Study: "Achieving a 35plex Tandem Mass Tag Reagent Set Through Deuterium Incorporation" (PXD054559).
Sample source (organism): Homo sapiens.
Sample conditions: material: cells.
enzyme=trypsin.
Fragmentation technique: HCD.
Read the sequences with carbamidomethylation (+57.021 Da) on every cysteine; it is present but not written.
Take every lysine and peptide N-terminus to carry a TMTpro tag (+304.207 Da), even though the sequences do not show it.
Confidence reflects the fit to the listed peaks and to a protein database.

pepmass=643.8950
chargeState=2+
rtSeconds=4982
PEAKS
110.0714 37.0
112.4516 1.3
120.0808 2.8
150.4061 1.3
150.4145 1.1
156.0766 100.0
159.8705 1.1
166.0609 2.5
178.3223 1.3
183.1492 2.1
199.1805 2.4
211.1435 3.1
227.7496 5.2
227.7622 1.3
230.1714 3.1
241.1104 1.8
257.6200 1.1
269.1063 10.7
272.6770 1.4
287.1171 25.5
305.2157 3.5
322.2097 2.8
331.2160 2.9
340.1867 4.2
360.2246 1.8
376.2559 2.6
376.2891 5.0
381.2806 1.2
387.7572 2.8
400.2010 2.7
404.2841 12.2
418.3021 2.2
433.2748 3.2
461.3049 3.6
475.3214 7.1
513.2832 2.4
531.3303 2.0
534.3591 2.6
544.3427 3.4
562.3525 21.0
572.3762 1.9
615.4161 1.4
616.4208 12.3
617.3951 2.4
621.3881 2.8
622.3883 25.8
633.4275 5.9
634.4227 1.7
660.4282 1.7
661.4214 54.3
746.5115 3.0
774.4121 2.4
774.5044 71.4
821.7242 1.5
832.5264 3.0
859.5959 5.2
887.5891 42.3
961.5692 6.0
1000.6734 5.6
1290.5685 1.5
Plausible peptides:
1. VGTVLLIMH (confidence 0.99)
Modified residues: only the fixed ones | Chemical formula: C53[13C]7H104N12[15N]2O14S | Share of listed intensity explained: 76% | Bonds covered: 8 of 8 | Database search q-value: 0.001 | From protein: Lipopolysaccharide-responsive and beige-like anchor protein (LRBA, P50851) | Location: 611-619 | Taxon: Homo sapiens | Specificity: one end was not made by the enzyme | Residues whose order the peaks leave open: none
Fragment matches:
156.08 y1
774.50 b5
661.42 b4
887.59 b6
110.07 H immonium
287.12 y2
562.35 b3
404.28 b1
269.11 y2-H2O
633.43 a4
1000.67 b7
859.60 a6
376.29 a1
461.30 b2
305.22 whole tag
544.34 b3-H2O
746.51 a5
400.20 y3
534.36 a3
513.28 y4